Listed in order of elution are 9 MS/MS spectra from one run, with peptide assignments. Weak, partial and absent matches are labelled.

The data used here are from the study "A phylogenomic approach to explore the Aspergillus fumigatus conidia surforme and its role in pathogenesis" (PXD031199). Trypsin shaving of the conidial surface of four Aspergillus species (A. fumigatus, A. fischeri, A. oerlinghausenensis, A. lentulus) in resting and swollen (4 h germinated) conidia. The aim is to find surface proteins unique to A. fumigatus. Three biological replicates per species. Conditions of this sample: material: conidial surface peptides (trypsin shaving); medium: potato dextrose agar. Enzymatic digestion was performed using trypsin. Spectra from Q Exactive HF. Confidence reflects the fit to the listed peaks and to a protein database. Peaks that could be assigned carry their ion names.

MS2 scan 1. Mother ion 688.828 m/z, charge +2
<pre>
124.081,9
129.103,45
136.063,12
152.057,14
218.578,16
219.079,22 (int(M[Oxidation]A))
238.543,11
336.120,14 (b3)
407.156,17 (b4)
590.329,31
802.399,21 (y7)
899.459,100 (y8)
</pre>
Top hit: STM[Oxidation]AAPPDNLRTS [90%]

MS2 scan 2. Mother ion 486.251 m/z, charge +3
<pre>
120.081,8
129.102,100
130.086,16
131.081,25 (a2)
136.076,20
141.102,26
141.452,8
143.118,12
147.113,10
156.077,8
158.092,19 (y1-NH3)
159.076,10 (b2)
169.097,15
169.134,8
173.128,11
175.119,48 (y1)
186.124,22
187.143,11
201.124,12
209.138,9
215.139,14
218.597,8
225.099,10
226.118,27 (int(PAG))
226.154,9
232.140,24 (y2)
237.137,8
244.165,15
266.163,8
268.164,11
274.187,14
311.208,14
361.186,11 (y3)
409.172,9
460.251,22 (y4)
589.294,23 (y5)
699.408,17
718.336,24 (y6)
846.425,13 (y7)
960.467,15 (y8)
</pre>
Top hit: SAPAGLNKEEVEGR [99%]

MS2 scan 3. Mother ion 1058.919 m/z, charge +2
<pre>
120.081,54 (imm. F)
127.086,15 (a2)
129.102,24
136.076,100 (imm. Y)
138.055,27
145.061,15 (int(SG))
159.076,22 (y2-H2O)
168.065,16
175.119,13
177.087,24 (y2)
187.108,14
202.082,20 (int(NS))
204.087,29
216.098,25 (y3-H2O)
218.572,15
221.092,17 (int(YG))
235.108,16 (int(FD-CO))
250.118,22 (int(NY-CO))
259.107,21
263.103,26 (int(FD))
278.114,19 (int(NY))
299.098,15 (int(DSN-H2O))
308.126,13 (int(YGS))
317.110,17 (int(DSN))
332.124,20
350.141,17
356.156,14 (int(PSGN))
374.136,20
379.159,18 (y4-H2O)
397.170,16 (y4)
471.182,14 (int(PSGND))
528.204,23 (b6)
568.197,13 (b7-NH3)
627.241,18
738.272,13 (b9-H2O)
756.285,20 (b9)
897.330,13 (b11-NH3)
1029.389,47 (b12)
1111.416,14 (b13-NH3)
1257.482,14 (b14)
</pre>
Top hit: GPSGNDGGNSADVEFDSNYGSA [90%]

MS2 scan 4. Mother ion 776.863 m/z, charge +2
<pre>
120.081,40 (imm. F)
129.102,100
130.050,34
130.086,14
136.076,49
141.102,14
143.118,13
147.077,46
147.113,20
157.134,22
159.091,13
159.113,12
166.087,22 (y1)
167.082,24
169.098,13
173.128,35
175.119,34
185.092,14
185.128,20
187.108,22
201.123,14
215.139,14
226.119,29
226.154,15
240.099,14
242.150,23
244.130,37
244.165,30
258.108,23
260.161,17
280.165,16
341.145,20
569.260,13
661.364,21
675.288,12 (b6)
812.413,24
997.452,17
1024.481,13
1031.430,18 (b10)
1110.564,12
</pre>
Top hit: M[Oxidation]RAANDGGNQIVSGF [60%]; or another sequence or form [40%]

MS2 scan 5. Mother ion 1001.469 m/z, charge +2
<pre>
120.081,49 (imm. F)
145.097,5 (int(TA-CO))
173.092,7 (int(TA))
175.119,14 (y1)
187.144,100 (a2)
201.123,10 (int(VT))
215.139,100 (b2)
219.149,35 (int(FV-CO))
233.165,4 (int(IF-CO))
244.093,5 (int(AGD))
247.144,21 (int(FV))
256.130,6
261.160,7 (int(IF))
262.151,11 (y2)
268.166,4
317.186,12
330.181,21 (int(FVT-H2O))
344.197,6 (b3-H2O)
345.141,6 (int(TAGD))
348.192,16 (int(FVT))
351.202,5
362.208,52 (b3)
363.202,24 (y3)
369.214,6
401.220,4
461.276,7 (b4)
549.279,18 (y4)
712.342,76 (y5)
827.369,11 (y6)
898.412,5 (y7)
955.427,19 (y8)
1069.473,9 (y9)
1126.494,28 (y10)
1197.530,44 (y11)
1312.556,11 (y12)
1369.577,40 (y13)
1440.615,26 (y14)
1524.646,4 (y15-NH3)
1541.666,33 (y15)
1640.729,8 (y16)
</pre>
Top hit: TIFVTAGDAGNGADYWTSR [75%]; or another sequence or form [25%]

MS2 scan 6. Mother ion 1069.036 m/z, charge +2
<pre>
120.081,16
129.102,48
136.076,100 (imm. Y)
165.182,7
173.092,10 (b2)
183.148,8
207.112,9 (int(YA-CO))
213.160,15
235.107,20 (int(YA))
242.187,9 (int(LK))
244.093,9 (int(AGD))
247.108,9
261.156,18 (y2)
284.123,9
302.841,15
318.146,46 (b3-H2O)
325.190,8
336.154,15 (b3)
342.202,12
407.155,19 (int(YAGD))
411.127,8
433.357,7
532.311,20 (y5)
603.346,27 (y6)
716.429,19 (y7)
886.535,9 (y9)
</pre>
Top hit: ATYAGDVTDIDEGILAGTLKN [90%]

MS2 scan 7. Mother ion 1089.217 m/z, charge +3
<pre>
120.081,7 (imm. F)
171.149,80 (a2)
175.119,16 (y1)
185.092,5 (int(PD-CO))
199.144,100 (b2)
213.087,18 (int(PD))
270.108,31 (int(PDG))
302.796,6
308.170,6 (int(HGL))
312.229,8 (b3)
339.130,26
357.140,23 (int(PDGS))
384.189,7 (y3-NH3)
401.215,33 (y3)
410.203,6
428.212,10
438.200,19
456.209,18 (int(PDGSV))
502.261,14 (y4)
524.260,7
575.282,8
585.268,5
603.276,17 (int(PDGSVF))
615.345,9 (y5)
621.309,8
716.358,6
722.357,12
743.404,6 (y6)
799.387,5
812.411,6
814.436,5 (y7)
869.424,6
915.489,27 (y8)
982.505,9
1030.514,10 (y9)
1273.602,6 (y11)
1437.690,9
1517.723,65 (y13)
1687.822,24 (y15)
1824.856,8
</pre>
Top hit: VVLPDGSVFITGGQAHGLPFNEDTAQLTPER [90%]

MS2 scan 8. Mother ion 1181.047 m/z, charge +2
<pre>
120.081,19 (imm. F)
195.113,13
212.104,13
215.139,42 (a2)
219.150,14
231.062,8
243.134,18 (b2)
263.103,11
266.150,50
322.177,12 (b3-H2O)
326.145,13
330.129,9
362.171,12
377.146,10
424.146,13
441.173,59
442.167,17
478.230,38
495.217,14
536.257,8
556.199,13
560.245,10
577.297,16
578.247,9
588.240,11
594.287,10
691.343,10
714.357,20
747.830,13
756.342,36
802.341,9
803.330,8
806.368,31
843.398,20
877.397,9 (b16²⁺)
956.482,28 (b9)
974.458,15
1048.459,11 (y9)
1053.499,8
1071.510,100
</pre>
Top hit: ELPPAPDVHELDPNNDFVDDL [60%]; or another sequence or form [40%]

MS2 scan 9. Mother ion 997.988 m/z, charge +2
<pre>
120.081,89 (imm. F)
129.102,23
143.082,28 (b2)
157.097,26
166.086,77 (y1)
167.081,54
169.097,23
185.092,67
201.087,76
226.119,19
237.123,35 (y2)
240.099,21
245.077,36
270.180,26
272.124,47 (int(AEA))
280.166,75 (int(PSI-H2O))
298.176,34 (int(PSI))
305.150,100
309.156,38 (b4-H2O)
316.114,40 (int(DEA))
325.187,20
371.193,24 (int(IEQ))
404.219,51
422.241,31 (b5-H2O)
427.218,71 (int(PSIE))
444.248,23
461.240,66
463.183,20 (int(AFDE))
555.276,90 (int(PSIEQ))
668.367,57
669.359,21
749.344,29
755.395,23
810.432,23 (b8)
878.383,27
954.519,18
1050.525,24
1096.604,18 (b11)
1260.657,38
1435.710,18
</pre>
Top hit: AAPSIEQISKAFDEAEAAF [90%]